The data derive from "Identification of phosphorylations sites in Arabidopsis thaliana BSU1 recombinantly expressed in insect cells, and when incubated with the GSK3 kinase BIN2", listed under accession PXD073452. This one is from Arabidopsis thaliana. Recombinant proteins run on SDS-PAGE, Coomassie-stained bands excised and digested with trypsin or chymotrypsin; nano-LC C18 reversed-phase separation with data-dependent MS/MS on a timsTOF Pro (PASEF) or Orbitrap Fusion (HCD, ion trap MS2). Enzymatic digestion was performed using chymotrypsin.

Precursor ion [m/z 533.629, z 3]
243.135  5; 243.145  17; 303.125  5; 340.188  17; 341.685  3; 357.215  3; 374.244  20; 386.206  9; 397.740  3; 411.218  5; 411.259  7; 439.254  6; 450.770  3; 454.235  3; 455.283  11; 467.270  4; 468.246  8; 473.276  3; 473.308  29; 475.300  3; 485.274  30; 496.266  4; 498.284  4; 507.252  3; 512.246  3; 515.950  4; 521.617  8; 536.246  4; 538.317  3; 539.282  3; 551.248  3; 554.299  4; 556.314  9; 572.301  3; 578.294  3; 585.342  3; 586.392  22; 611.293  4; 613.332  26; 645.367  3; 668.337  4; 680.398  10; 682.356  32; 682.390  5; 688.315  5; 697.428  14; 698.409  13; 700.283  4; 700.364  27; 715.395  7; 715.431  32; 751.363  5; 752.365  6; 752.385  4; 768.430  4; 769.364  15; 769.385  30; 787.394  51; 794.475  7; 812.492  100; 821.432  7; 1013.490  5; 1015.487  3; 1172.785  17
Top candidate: KQEVAGSSPELVNKL
Reliability: 0.99
Other candidates: none
PTMs: none
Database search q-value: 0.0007
Measured neutral mass: 1597.865 Da
Order taken from the database: K1-E3, N13-L15
Annotated peaks:
mz,ion
374.244,y3
473.308,y4
586.392,y5
715.431,y6
812.492,y7
386.206,b3
485.274,b4
556.314,b5
613.332,b6
700.364,b7
787.394,b8
1013.490,b10
507.252,b10 2+
357.215,y3-NH3
697.428,y6-H2O
698.409,y6-NH3
794.475,y7-H2O
397.740,y7-H2O 2+
467.270,b4-H2O
468.246,b4-NH3
539.282,b5-NH3
682.356,b7-H2O
341.685,b7-H2O 2+
769.385,b8-H2O
243.135,int EL
243.145,int NK
340.188,int PEL
439.254,int PELV